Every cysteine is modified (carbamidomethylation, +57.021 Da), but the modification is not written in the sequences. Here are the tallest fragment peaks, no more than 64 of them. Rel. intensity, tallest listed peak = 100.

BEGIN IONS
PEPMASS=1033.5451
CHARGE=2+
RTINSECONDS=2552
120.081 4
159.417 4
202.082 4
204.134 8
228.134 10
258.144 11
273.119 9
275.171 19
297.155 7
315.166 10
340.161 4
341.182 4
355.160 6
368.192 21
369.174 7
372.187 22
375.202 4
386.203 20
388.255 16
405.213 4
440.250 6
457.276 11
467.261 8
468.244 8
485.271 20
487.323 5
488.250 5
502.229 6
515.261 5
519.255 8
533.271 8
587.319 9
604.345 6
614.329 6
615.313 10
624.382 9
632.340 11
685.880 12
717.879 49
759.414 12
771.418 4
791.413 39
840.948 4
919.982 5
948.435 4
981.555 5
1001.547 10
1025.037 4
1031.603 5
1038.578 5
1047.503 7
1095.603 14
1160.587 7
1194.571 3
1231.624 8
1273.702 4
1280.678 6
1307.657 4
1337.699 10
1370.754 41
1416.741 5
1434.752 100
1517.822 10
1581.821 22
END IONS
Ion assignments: y15 = 1434.752, y15^2 = 717.879, y15-64 = 1370.754, y16^2 = 791.413, y16 = 1581.821, internal NSAV = 372.187, b4-18 = 368.192, b5 = 485.271, b4 = 386.203, y3 = 275.171, y4 = 388.255, y11 = 1095.603, y15-64^2 = 685.880, y16-64^2 = 759.414, y3-17 = 258.144, b6 = 632.340, a5 = 457.276, precursor-64^2 = 1001.547, y14 = 1337.699, b2 = 228.134, b6-17 = 615.313, y16-64 = 1517.822, b3 = 315.166, internal NSA = 273.119, y6 = 624.382, y2 = 204.134, b5-17 = 468.244, b5-18 = 467.261, b3-18 = 297.155, b4-17 = 369.174, y13 = 1280.678, b6-18 = 614.329, a6 = 604.345, y9 = 981.555, y10 = 1038.578, y11-64 = 1031.603, y19^2 = 919.982, y5 = 487.323, internal NS = 202.082, imm. F = 120.081, y14-64 = 1273.702, precursor-17^2 = 1025.037, internal SAVF = 405.213, internal PGGQ = 340.161, y7 = 771.418, y17^2 = 840.948
Peptide: LNSAVFPGGQGGPLM[+15.9949]HVIAGK (very high)
Molecular formula: C92H148N26O26S | Theoretical neutral mass: 2065.0779 Da | Explained intensity: 86%

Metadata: Digestion: trypsin. Measured on Orbitrap Exploris 480 (HCD).